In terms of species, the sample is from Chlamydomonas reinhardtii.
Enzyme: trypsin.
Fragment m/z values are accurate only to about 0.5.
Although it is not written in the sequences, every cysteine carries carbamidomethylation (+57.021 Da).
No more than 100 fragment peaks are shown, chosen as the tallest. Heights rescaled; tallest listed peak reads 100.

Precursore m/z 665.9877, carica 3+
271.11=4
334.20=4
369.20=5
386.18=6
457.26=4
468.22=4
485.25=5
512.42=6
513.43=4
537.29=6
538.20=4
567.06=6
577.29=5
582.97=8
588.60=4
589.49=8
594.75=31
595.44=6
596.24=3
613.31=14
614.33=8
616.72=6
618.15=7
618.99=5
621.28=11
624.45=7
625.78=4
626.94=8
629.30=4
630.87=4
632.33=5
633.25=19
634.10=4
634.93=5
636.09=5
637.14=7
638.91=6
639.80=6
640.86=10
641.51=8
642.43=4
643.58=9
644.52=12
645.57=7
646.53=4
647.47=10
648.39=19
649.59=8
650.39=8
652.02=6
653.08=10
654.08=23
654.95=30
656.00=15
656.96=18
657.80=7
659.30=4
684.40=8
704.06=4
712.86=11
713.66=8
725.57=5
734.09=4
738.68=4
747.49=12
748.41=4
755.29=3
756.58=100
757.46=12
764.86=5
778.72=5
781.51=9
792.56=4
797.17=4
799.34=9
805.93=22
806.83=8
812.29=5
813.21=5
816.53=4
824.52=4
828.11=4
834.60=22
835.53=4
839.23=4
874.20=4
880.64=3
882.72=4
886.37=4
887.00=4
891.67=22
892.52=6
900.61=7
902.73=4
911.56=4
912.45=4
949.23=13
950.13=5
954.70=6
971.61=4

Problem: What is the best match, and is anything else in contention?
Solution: VDNGVSSGHATATDATSIHR
Posterior probability: 0.99

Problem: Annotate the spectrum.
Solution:
* 386.18 = b4
* 485.25 = b5
* 512.42 = y4
* 594.75 = y18³⁺
* 613.31 = y5
* 633.25 = y19³⁺
* 640.86 = y12²⁺
* 656.96 = b14²⁺
* 659.30 = b7
* 684.40 = y6
* 712.86 = y14²⁺
* 747.49 = y15-H2O²⁺
* 756.58 = y15²⁺
* 799.34 = y7
* 805.93 = y16²⁺
* 834.60 = y17²⁺
* 891.67 = y18²⁺
* 949.23 = y19²⁺
* 971.61 = y9

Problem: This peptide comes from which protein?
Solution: Heat shock protein 90B (HSP90B, A0A220IUF1), residues 36 to 55.

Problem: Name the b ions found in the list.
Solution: b4, b5, b7 and b14.

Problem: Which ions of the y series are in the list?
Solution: y4, y5, y6, y7, y9, y12, y14, y15, y16, y17, y18 and y19.